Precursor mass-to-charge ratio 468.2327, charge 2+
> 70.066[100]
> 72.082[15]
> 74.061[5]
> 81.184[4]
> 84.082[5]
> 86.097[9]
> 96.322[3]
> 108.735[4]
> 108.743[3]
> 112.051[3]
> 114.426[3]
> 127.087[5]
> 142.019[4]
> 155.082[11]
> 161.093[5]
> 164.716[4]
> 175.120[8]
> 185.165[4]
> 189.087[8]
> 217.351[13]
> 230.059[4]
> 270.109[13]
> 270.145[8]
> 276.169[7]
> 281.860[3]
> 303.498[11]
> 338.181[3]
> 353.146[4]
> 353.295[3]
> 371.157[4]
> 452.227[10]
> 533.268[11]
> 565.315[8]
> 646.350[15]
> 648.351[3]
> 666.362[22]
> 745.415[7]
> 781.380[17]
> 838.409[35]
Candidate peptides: {"PGDTINYR": "99%"}
PTMs: none; Formula: C40H62N12O14; Calculated monoisotopic mass: 934.4508 Da; Intensity explained: 64%; Bonds covered: 7 of 7; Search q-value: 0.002; Order not shown by the fragments: none
Peak identities:
70.07,imm P
74.06,imm T
86.10,imm L/I
127.09,a2
155.08,b2
175.12,y1
270.11,b3
338.18,y2
353.15,b4-H2O
371.16,b4
452.23,y3
565.32,y4
648.35,y5-H2O
666.36,y5
781.38,y6
838.41,y7

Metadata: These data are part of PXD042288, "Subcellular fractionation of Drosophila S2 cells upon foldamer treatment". Source species: Drosophila melanogaster. Cells were separated with a subcellular protein fractionation kit with an adapted MNase step, then digested by iST with SP3. Peptides were run on nanoLC C18 with a 50-min gradient and DDA on a Q Exactive HF or Orbitrap Exploris 480. Sample details: material: cultured cells; medium: Schneider's Drosophila medium; time: 48 h. Digestion protease: trypsin. Fragmentation: HCD; instrument: Q Exactive HF.